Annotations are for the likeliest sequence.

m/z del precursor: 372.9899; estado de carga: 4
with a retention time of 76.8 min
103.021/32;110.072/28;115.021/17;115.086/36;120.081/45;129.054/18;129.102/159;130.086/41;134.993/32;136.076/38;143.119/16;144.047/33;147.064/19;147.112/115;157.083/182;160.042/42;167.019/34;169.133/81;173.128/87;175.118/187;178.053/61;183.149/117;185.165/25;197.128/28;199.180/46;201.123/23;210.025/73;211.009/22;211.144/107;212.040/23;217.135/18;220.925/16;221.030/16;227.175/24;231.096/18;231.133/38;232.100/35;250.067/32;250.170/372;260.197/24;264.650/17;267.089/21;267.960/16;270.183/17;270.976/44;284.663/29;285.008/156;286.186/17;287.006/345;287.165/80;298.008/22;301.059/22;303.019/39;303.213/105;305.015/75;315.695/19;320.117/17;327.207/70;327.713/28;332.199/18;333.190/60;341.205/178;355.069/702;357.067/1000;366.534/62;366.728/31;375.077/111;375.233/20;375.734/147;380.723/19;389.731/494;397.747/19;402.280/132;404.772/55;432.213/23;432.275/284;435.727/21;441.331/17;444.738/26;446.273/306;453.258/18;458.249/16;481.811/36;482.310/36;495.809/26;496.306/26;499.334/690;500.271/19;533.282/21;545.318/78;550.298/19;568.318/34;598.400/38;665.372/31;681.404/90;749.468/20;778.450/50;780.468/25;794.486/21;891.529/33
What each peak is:
175.118	y(1)
303.213	y(2)
402.280	y(3)
499.334	y(4)
250.170	y(4)++
598.400	y(5)
404.772	y(7)++
270.183	y(7)+++
568.318	b(5)
284.663	b(5)++
681.404	b(6)
341.205	b(6)++
778.450	b(7)
389.731	b(7)++
446.273	b(8)++
495.809	b(9)++
286.186	y(2)-NH3
482.310	y(4)-NH3
332.199	b(6)-H2O++
380.723	b(7)-H2O++
Proposed peptides:
  RKGPELPLVPVKR (almost certain, 99%)
Elemental formula: C68H121N21O16
Precursor neutral mass: 1487.930 Da
Residues the ladder does not order: R1-E5

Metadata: Organisms in this study: Homo sapiens and Mus musculus. Digest: trypsin. Recorded on Q Exactive.